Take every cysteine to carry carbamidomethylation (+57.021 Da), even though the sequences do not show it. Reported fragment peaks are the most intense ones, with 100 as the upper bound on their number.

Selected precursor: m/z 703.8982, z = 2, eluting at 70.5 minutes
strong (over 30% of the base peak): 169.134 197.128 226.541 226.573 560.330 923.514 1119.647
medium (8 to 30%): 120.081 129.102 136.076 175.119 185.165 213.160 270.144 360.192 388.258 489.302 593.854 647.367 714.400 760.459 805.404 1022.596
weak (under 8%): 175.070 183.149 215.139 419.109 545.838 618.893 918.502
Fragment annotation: 388.26 -> y4 | 489.30 -> y5 +T | 560.33 -> y6 +A | 647.37 -> y7 +S | 760.46 -> y8 +I | 923.51 -> y9 +Y | 1022.60 -> y10 +V | 1119.65 -> y11 +P | 175.07 -> b2 +SS | 918.50 -> b9 | 129.10 -> y1-H2O | 270.14 -> b3-H2O | 360.19 -> int. PVY | 136.08 -> immonium Y
Match: SSLPVYISATALGK
Conf.: 99%
Chemical formula: C64H107N15O20; Theoretical neutral mass: 1405.7817 Da; Intensity explained: 44%; Backbone bonds with an ion: 9 of 13; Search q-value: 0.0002; Neutral mass: 1405.782 Da; Stretches of unproven order: A11-K14

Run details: The sample was taken from Fomitopsis pinicola. The peptides come from proteins digested with trypsin. Acquisition was done on Orbitrap Exploris 480.